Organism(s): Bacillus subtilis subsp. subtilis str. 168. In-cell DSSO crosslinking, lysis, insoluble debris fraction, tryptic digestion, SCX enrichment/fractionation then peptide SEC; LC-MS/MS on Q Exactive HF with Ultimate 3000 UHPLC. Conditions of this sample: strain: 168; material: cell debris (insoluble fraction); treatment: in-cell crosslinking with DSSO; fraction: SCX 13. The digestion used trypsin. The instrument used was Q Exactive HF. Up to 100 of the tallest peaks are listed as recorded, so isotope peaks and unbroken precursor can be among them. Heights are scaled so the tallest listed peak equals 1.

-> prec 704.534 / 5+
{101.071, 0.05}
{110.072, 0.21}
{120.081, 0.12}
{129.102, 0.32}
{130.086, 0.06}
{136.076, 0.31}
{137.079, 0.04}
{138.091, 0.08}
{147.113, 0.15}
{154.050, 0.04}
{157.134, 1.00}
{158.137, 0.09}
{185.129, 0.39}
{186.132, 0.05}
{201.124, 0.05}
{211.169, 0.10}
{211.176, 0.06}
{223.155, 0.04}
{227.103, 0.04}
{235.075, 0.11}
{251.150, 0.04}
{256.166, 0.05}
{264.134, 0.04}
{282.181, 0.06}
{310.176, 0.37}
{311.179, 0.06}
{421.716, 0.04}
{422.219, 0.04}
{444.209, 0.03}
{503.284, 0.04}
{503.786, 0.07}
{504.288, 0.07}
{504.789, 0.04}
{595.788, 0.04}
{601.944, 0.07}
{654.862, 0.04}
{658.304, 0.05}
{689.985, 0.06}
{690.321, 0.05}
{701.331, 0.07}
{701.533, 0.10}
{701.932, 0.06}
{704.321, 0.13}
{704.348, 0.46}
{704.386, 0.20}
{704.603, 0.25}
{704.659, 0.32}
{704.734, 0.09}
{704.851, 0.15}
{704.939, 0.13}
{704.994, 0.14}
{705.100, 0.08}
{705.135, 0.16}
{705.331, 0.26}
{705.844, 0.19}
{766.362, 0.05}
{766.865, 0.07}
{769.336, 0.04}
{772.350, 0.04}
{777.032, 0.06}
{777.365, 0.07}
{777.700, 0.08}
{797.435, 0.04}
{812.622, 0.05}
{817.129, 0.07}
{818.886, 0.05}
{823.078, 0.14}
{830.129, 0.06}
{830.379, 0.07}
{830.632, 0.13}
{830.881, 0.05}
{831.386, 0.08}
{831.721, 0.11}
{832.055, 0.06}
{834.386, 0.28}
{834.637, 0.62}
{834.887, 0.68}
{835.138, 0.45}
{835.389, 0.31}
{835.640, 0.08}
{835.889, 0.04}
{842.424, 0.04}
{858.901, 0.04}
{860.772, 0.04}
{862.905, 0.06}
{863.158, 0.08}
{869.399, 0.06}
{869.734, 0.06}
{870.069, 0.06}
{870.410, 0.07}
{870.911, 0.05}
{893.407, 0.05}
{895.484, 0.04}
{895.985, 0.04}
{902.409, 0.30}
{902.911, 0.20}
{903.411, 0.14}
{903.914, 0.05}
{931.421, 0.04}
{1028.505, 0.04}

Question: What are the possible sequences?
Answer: ALADKEVDANYFQHIPYLEQEM[Oxidation]KENTDYK
Certainty: firm

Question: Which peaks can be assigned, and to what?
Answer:
101.071: Q immonium
110.072: H immonium
120.081: F immonium
129.102: y1-H2O
130.086: y1-NH3
136.076: Y immonium
137.079: Y immonium isotope
147.113: y1
157.134: a2
158.137: a2 isotope
185.129: b2
186.132: b2 isotope
223.155: HI-CO internal
251.150: HI internal
256.166: b3
310.176: y2
311.179: y2 isotope
421.716: b8 2+
422.219: b8 2+ isotope
444.209: ADKE internal
595.788: b11 2+
601.944: y14 3+
769.336: y6
772.350: y12 2+
777.032: y18 3+
777.365: y18 3+ isotope
777.700: y18 3+ 2nd isotope
831.386: y19 3+
831.721: y19 3+ isotope
832.055: y19 3+ 2nd isotope
842.424: b8
869.399: y20 3+
869.734: y20 3+ isotope
870.069: y20 3+ 2nd isotope
870.410: y14-CH4SO 2+
870.911: y14-CH4SO 2+ isotope
893.407: y14-H2O 2+
902.409: y14 2+
902.911: y14 2+ isotope
903.411: y14 2+ 2nd isotope
903.914: y14 2+ 3rd isotope
931.421: y22 3+

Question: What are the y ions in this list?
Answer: y1, y2, y6, y12, y14, y18, y19, y20 and y22.

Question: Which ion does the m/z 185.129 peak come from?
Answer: Peak m/z 185.129 -> b2: the first 2 residues (AL), charge 1+.

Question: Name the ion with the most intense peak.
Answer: You are looking at a2 at m/z 157.134, which corresponds to the first 2 residues (AL), charge 1+, minus CO.